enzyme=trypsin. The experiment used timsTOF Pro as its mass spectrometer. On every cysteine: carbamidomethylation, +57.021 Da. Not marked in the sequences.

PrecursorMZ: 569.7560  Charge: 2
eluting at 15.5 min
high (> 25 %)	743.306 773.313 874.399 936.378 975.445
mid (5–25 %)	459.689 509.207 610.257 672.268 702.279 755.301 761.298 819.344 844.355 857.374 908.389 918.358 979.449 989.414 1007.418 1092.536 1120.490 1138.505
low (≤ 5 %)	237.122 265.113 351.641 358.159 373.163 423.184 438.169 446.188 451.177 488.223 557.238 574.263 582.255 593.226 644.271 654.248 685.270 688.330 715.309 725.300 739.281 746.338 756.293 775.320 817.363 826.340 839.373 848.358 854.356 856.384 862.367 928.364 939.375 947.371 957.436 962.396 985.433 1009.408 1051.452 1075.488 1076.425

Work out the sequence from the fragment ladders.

The neutral mass calculated from the precursor m/z 569.7560 and charge 2+ is 1137.497 Da.

y-ion ladder, read starting at the C-terminus, from H2O plus a proton (19.018):
y ion 688.330: +669.312 = a gap, left open
y ion 817.363: +129.033 = E
y ion 874.399: +57.036 = G
y ion 975.445: +101.046 = T
Taking the last y ion from MH+ leaves 163.06 = Y

b ladder from the N-terminus, baseline proton = 1.007:
b2 265.113: +264.106 = possibly T + Y
b ion 451.177: +186.064 = possibly W, or A + D, or E + G
b ion 702.279: +251.102 = possibly H + N
b ion 773.313: +71.034 = A
b ion 936.378: +163.065 = Y
b ion 1007.418: +71.040 = A
Step from the final b ion to the whole peptide (MH+ - H2O): 113.08 = L/I

Together the steps give YTGE[251.102 Da]AYAL, with each open stretch written as its mass. Each L may be isoleucine.

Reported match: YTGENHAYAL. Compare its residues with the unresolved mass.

Gap 251.102 -> NH (251.102)
Total: 1137.509 Da calculated, 1137.497 Da from the precursor.

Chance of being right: 0.99
Peak identities:
237.122 a(2)
265.113 b(2)
351.641 b(6)++
423.184 a(4)
438.169 int GENH
451.177 b(4)
459.689 b(8)-H2O++
488.223 y(9)++
688.330 y(6)
702.279 b(6)
755.301 b(7)-H2O
756.293 b(7)-NH3
773.313 b(7)
817.363 y(7)
856.384 y(8)-H2O
857.374 y(8)-NH3
874.399 y(8)
918.358 b(8)-H2O
936.378 b(8)
957.436 y(9)-H2O
975.445 y(9)
989.414 b(9)-H2O
1007.418 b(9)
1138.505 precursor